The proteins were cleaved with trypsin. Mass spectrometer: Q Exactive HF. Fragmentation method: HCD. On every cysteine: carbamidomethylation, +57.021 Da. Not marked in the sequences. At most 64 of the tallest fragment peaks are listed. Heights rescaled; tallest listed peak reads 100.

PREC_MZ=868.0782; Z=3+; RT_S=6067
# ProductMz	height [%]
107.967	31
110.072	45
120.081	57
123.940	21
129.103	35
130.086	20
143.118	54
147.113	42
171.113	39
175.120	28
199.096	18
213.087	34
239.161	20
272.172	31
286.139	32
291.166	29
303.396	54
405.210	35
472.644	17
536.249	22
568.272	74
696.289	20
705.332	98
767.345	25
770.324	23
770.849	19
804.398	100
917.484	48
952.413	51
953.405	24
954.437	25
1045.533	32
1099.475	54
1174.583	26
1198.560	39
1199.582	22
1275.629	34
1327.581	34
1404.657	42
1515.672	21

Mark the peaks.
147.113 -> y1 | 291.166 -> y3 | 405.210 -> y4 | 568.272 -> y5 | 705.332 -> y6 | 804.398 -> y7 | 917.484 -> y8 | 1045.533 -> y9 | 1174.583 -> y10 | 1275.629 -> y11 | 1404.657 -> y12 | 171.113 -> b2 | 286.139 -> b3 | 696.289 -> b7 | 767.345 -> b8 | 952.413 -> b10 | 1099.475 -> b11 | 1198.560 -> b12 | 1327.581 -> b13 | 129.103 -> y1-18 | 130.086 -> y1-17 | 770.324 -> b15-18^2 | 143.118 -> a2 | 110.072 -> imm. H | 120.081 -> imm. F

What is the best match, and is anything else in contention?
GIDSEGHAANFVETEQIVHYNGSK (confidence 0.99)